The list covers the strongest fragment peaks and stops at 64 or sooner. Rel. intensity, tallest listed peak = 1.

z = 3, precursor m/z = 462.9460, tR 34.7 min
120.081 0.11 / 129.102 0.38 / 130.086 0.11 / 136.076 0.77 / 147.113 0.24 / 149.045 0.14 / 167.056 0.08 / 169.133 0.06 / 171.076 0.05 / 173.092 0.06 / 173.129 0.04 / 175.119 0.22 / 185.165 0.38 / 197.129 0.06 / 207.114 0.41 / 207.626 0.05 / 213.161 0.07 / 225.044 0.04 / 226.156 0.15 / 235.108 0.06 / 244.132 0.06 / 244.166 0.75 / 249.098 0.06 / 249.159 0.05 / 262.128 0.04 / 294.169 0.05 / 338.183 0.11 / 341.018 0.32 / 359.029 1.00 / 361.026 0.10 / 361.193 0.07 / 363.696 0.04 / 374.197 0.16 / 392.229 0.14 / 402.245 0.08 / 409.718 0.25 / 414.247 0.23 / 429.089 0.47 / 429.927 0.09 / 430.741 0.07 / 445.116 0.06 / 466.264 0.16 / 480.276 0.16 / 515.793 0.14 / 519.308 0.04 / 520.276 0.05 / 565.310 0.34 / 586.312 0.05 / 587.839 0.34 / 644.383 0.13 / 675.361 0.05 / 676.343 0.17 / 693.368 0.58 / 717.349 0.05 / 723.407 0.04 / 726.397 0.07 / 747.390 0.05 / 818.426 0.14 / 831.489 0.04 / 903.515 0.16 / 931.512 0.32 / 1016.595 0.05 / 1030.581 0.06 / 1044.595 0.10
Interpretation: VLHRPEVQALPK (confidence 0.99)
Formula: C63H107N19O16 | Calculated monoisotopic mass: 1385.8143 Da | Precursor error: +1.3 ppm | Intensity explained: 29% | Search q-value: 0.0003 | Order not fixed by the main ion series: R4-V7
Peak labels: 147.11 y1, 244.17 y2, 519.31 y9^2+, 587.84 y10^2+, 392.23 y10^3+, 644.38 y11^2+, 429.93 y11^3+, 213.16 b2, 831.49 b7, 480.28 b8^2+, 1030.58 b9, 515.79 b9^2+, 129.10 y1-H2O, 130.09 y1-NH3, 226.16 y2-H2O, 185.17 a2

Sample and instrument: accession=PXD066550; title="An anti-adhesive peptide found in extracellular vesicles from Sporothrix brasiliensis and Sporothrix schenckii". This one is from Sporothrix sp. Protease for the digest: trypsin. The peptide ions were fragmented by HCD; the mass spectrometer was Orbitrap Exploris 480.